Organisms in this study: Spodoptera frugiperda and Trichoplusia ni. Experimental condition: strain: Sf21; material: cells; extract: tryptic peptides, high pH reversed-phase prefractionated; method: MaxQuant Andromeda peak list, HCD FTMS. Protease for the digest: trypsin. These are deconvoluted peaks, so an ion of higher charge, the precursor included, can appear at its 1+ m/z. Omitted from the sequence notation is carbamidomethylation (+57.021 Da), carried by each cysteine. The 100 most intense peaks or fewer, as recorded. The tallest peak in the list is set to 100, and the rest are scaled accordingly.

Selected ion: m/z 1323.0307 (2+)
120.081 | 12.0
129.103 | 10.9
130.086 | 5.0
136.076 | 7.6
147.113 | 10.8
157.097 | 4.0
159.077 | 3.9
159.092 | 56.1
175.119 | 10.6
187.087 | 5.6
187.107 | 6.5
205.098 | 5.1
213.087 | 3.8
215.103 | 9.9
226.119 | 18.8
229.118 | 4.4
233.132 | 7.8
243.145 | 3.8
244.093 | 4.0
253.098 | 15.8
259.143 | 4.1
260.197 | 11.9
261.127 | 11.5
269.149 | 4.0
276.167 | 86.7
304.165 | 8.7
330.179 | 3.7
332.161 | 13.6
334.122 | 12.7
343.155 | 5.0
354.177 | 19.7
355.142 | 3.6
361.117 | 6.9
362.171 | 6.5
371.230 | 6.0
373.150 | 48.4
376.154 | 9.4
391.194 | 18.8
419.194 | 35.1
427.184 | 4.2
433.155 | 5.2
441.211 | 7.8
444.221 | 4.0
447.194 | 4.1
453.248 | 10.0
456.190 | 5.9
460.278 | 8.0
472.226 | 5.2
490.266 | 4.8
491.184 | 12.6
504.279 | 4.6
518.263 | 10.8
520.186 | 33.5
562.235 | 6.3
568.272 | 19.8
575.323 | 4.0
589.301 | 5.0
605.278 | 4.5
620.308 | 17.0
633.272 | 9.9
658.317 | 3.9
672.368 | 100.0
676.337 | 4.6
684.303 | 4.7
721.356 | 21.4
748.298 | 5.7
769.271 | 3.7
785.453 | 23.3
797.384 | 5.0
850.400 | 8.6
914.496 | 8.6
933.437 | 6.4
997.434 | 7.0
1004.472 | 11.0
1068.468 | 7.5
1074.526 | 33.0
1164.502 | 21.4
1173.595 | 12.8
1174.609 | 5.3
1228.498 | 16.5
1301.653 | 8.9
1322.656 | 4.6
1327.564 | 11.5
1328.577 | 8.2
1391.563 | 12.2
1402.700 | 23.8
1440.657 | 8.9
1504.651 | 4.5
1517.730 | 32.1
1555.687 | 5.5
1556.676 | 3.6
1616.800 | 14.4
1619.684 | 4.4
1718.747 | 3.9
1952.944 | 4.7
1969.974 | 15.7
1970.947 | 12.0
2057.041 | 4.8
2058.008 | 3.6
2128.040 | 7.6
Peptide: DAWM[Oxidation]LDDYDLYCAM[Oxidation]ETCAELK, 99%
Elemental formula: C112H165N25O41S4 | Calculated mass: 2644.0478 Da | Mass error: -0.3 ppm | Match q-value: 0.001 | Precursor neutral mass: 2644.047 Da | Residues the ladder does not order: D1-W3, D7-Y8, A18-E19
Annotation:
y1	147.113
y2	260.197
y4	460.278
y5	620.308
y6	721.356
y7	850.400
y8	997.434
y9	1068.468
y10	1228.498
y11	1391.563
y12	1504.651
y13	1619.684
b3	373.150
b4	520.186
b5	633.272
b6	748.298
y1-H2O	129.103
y1-NH3	130.086
y3-H2O	371.230
y8-CH4SO	933.437
y9-CH4SO	1004.472
y10-CH4SO	1164.502
y11-CH4SO	1327.564
y12-CH4SO	1440.657
y13-CH4SO	1555.687
y14-CH4SO	1718.747
b3-H2O	355.142
b4-CH4SO	456.190
b6-CH4SO	684.303
a2	159.077
a5	605.278
int. CAE	361.117
int. M[Oxidation]LD	376.154
int. M[Oxidation]LDD	491.184
int. WM[Oxidation]LD	562.235
imm Y	136.076
imm W	159.092
y11-CH4SO isotope	1328.577